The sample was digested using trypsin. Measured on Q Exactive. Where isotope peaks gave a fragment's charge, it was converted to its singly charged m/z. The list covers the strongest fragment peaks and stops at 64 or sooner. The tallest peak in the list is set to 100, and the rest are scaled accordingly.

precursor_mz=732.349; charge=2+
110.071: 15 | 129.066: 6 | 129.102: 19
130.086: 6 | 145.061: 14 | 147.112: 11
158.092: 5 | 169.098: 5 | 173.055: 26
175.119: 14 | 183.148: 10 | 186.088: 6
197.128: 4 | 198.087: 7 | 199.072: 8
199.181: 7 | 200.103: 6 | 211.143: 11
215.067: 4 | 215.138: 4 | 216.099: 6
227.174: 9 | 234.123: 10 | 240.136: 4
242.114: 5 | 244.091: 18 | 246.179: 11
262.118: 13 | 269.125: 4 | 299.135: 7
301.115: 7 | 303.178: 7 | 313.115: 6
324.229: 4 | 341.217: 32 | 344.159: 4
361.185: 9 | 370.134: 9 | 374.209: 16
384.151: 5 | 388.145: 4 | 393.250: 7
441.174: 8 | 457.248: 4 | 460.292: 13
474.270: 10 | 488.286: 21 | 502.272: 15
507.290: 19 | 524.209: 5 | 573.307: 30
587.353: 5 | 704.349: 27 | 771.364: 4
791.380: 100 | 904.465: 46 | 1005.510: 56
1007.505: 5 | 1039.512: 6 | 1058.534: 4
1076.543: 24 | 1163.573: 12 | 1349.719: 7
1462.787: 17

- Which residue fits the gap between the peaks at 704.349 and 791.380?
  The match is serine (S): gap 87.031, residue mass 87.032.

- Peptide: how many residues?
  It has 16 residues.

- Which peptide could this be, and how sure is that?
  N(deam)GAGSATLSMAQAGAR
Match probability: 98%
Also possible: none in contention

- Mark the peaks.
  791.380: y8
1005.510: y10
904.465: y9
573.307: y6
704.349: y7
173.055: b2
1076.543: y11
244.091: b3
374.209: y4
502.272: y5
175.119: y1
145.061: a2
1163.573: y12
370.134: b5-H2O
441.174: b6-H2O
301.115: b4
303.178: y3
216.099: a3
200.103: internal-AQ
129.066: internal-GA
186.088: internal-GAG
158.092: y1-NH3
197.128: internal-TL-H2O
1058.534: y11-H2O
388.145: b5
215.138: internal-TL

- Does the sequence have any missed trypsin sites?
  No, none.